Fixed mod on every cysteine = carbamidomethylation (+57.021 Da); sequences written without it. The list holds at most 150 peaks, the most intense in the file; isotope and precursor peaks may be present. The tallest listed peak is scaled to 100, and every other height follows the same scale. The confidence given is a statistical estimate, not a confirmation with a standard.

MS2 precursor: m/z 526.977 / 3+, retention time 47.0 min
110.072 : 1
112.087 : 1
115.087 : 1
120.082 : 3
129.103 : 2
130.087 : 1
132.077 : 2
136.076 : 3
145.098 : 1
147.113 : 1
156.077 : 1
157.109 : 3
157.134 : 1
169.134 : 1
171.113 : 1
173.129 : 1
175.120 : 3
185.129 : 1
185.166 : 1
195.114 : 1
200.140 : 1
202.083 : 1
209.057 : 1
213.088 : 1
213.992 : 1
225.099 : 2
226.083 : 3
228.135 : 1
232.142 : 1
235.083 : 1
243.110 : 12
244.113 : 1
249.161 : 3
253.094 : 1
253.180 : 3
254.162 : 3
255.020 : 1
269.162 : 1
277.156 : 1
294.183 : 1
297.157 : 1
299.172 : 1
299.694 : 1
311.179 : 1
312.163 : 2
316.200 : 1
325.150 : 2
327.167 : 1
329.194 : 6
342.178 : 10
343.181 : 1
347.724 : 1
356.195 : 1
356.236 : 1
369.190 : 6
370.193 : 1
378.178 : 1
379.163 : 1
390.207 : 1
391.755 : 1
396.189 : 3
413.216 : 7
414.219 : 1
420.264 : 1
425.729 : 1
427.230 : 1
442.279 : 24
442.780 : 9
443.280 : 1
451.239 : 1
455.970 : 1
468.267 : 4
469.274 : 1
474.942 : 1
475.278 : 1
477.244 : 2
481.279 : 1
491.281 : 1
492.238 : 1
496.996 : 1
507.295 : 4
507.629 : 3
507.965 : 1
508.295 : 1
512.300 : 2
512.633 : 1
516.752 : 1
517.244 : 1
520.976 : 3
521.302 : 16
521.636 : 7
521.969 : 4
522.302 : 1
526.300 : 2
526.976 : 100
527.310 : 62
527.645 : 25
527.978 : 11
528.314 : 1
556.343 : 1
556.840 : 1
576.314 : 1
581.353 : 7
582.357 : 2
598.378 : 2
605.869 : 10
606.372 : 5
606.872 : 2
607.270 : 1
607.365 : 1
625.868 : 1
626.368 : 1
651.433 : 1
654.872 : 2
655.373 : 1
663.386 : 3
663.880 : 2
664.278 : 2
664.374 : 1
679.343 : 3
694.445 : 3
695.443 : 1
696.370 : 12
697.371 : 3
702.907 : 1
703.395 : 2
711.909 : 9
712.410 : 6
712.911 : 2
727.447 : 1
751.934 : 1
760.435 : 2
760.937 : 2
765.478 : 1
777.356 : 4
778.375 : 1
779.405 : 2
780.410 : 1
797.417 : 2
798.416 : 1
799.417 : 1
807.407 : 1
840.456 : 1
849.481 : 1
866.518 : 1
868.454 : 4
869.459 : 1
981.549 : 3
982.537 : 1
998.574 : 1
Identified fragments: 175.120: y1; 232.142: y2; 329.194: y3; 598.378: y5; 299.694: y5^2; 356.236: y6^2; 391.755: y7^2; 442.279: y8^2; 998.574: y9; 605.869: y11^2; 663.386: y12^2; 711.909: y13^2; 474.942: y13^3; 254.162: b2; 369.190: b3; 696.370: b6; 797.417: b7; 868.454: b8; 981.549: b9; 625.868: b11^2; 702.907: b13^2; 157.109: y1-H2O; 468.267: y4-NH3; 581.353: y5-NH3; 694.445: y6-NH3; 347.724: y6-NH3^2; 765.478: y7-NH3; 866.518: y8-NH3; 654.872: y12-NH3^2; 703.395: y13-NH3^2; 679.343: b6-NH3; 779.405: b7-H2O; 390.207: b7-H2O^2; 425.729: b8-H2O^2; 840.456: a8; 520.976: parent-H2O^3; 521.302: parent-NH3^3; 526.976: parent^3; 157.134: internal AL-CO; 185.129: internal AL; 213.088: internal PD; 112.087: immonium R-NH3; 370.193: b3 13C; 442.780: y8^2 13C; 443.280: y8^2 13C2; 469.274: y4-NH3 13C; 475.278: y13^3 13C; 521.636: parent-NH3^3 13C; 521.969: parent-NH3^3 13C2; 522.302: parent-NH3^3 13C3; 527.310: parent^3 13C; 527.645: parent^3 13C2; 527.978: parent^3 13C3; 582.357: y5-NH3 13C; 606.372: y11^2 13C; 606.872: y11^2 13C2; 626.368: b11^2 13C; 655.373: y12-NH3^2 13C; 695.443: y6-NH3 13C; 697.371: b6 13C; 712.410: y13^2 13C; 712.911: y13^2 13C2; 780.410: b7-H2O 13C; 798.416: b7 13C; 869.459: b8 13C
Shortlist:
  RPDVLDTALLRPGR | 99%
PTMs: none
Formula: C68H119N23O20
Organism: Homo sapiens
Neutral mass: 1577.909 Da
Order not shown by the fragments: V4-L5, L10-R11

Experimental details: Biological source: Homo sapiens. Fragmentation used: HCD.